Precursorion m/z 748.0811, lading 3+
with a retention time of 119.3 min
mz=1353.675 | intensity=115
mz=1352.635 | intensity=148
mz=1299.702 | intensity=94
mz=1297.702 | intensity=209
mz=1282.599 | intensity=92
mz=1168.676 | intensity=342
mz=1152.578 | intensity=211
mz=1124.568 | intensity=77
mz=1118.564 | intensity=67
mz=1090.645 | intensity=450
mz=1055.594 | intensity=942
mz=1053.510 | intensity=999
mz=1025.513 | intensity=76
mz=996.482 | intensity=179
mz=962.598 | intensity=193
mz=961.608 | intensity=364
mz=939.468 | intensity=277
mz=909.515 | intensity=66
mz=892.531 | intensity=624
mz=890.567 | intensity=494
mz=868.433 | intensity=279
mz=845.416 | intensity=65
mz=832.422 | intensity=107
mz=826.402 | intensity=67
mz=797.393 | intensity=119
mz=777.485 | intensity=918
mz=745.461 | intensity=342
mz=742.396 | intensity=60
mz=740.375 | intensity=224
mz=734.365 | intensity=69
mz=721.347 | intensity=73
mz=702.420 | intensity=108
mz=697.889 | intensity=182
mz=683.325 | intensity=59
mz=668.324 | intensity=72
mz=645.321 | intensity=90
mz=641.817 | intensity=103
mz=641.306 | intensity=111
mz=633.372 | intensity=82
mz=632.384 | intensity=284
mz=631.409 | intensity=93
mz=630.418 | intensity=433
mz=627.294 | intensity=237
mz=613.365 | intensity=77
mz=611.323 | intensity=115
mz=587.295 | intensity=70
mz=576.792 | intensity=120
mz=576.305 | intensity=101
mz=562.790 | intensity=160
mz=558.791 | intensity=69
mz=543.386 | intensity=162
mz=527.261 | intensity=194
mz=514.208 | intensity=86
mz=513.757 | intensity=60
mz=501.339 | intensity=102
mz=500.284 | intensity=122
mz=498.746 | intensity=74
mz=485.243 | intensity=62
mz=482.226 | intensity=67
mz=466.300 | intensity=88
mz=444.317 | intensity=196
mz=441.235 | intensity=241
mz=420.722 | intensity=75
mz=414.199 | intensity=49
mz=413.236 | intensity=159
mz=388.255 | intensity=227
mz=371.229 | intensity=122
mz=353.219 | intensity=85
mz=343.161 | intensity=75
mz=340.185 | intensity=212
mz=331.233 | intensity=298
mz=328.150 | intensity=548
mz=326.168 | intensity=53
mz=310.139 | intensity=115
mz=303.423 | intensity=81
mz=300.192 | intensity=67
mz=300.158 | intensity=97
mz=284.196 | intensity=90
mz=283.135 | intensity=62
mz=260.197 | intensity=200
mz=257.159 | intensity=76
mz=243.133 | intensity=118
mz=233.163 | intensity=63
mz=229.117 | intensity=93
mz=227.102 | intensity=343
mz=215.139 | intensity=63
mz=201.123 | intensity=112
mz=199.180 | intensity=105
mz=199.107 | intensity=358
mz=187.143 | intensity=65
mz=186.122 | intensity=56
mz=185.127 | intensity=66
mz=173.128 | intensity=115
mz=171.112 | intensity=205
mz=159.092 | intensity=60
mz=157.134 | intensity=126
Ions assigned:
m/z 260.197: y2
m/z 284.196: int. LLG
m/z 300.192: int. SVL
m/z 331.233: y3
m/z 343.161: int. GGVE
m/z 371.229: int. SVLA
m/z 413.236: int. VEAI
m/z 444.317: y4
m/z 498.746: b11²⁺
m/z 514.208: b5
m/z 527.261: b12²⁺
m/z 543.386: y5
m/z 576.792: b13²⁺
m/z 627.294: b6
m/z 630.418: y6
m/z 641.306: b14²⁺
m/z 740.375: b7
m/z 742.396: parent-NH3³⁺
m/z 777.485: y7
m/z 797.393: b8
m/z 868.433: b9
m/z 890.567: y8
m/z 939.468: b10
m/z 961.608: y9
m/z 996.482: b11
m/z 1025.513: a12
m/z 1053.510: b12
m/z 1090.645: y10
m/z 1152.578: b13
Putative peptide: SMTGHLLGAAGGVEAIFSVLAIK
Assignment confidence: 99%
Mods: none | Chemical formula: C101H168N26O29S | Calculated monoisotopic mass: 2241.2191 Da | Precursor mass error: +1.0 ppm | Share of listed intensity explained: 43% | Protein match: 3-oxoacyl-[acyl-carrier-protein] synthase 2 (BATR1942_03300, A0ABM5LV39) | Protein's organism: Bacillus atrophaeus | Neutral mass: 2241.221 Da | Order taken from the database: S1-H5, I22-K23
Probable second peptide in the scan: TPELYFIMLGAIK (2+), giving b2 199.107, b3 328.150, y4 388.255, b4 441.235, y5 501.339, y7 745.461, y8 892.531, y9 1055.594, y10 1168.676

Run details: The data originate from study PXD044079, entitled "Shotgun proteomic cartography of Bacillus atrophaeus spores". The sample was obtained from Bacillus atrophaeus ATCC 9372. The sample: strain: ATCC 9372; material: spores; extract: SDS-PAGE single band, trypsin digest. Enzyme used for proteolysis: trypsin. The mass spectrometer used for acquisition was Q Exactive HF.